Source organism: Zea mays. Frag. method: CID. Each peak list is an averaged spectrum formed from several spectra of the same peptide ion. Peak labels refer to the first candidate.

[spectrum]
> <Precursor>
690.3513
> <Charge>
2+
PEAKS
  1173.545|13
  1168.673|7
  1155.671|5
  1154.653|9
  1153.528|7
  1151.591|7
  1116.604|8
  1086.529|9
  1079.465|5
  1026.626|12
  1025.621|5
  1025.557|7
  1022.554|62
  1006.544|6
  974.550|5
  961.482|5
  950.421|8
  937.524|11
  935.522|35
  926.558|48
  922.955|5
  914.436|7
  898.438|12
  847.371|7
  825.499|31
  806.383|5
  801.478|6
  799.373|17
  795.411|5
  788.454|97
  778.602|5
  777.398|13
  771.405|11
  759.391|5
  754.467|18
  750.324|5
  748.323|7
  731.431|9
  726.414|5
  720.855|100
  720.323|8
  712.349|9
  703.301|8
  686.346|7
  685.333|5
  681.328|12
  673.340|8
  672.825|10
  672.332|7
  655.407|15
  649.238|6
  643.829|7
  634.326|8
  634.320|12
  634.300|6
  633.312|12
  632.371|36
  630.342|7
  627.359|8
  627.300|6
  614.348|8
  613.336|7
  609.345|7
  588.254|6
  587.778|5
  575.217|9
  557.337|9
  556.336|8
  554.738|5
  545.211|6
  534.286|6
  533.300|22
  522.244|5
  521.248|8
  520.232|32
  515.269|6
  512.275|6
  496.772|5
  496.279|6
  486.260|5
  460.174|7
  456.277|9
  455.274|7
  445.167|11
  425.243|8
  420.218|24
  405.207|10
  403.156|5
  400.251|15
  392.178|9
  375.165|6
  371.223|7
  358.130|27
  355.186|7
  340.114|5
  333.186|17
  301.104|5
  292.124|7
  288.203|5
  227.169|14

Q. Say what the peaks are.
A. {"292.12": "SFG internal", "333.19": "y2", "340.11": "b5-H2O", "358.13": "b5", "420.22": "y3", "445.17": "b6", "486.26": "VLSW internal", "533.30": "y4", "614.35": "y5-H2O", "632.37": "y5", "633.31": "y12++", "649.24": "b8", "681.33": "prec-H2O++", "720.32": "a9", "731.43": "y6", "748.32": "b9", "788.45": "y7", "847.37": "b10", "935.52": "y8", "1022.55": "y9", "1151.59": "y10"}

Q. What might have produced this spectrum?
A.
#1 GGGGESFGVVLSWK - confident, 99%

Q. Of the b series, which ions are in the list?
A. b5, b6, b8, b9 and b10.

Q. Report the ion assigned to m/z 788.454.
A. Peak m/z 788.454 -> y7: the last 7 residues (GVVLSWK), charge 1+.

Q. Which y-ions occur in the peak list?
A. y2, y3, y4, y5, y6, y7, y8, y9, y10 and y12.